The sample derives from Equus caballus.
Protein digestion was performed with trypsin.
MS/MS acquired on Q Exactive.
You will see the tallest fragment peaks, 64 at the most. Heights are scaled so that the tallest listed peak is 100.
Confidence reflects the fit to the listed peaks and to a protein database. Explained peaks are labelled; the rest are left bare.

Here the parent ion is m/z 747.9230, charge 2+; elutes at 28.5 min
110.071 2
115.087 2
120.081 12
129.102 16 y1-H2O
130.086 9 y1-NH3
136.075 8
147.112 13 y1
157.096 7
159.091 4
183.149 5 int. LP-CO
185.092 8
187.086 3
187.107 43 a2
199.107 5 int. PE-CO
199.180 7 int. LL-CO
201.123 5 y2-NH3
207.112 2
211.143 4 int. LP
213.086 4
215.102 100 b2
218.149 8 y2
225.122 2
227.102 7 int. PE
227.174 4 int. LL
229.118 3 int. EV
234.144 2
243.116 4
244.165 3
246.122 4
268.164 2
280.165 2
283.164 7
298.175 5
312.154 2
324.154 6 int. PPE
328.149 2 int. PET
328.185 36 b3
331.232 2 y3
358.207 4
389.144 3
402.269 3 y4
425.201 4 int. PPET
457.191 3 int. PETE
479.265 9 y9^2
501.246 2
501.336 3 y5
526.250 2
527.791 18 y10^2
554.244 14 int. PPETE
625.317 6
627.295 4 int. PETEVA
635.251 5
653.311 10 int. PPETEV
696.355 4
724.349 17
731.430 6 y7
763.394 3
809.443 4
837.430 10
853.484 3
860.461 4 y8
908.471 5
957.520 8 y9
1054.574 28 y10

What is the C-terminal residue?
That is lysine (K).

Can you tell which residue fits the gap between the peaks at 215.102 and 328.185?
The spacing of 113.083 matches leucine or isoleucine (L/I), whose residue mass is 113.084.

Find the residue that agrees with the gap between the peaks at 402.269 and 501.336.
A gap of 99.067 fits valine (V), residue mass 99.068.

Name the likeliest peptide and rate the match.
DVLLPPETEVALAK, 99%